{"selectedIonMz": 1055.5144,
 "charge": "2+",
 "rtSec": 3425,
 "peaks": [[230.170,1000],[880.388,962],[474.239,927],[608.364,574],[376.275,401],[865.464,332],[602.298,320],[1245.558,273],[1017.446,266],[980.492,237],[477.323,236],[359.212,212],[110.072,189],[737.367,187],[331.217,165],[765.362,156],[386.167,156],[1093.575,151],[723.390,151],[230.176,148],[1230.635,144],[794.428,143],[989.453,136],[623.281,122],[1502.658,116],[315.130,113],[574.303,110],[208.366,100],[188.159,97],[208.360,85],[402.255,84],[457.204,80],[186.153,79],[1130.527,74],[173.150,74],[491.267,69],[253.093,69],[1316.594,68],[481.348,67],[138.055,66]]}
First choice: [TMT6plex]-EDQYDHLDAADMTK[TMT6plex] (99%)
PTMs: a TMT 6/10/11-plex tag on the N-terminus and a TMT 6/10/11-plex tag on K14
Formula: C84[13C]8H142N20[15N]2O32S
Mass error: +2.5 ppm
Share of listed intensity explained: 86%
Backbone bonds with an ion: 13 of 13
Protein: Heat shock 70 kDa protein 4 (HSPA4, P34932)
Organism: Homo sapiens
Order taken from the database: none
What each peak is:
- 110.07: imm. H
- 230.17: whole tag
- 253.09: internal DH
- 331.22: a1
- 359.21: b1
- 376.28: y1
- 474.24: b2
- 477.32: y2
- 574.30: a3
- 602.30: b3
- 608.36: y3
- 623.28: b8^2+
- 723.39: y4
- 737.37: a4
- 765.36: b4
- 794.43: y5
- 865.46: y6
- 880.39: b5
- 980.49: y7
- 989.45: a6
- 1017.45: b6
- 1093.58: y8
- 1130.53: b7
- 1230.64: y9
- 1245.56: b8
- 1316.59: b9
- 1502.66: b11

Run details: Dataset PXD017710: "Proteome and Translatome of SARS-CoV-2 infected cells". This one is from Homo sapiens. The sample: run type: fraction series; material: cells; fraction: 1. Peptides were generated by digestion with trypsin. The mass spectrometer used was Q Exactive HF, with HCD as the fragmentation method.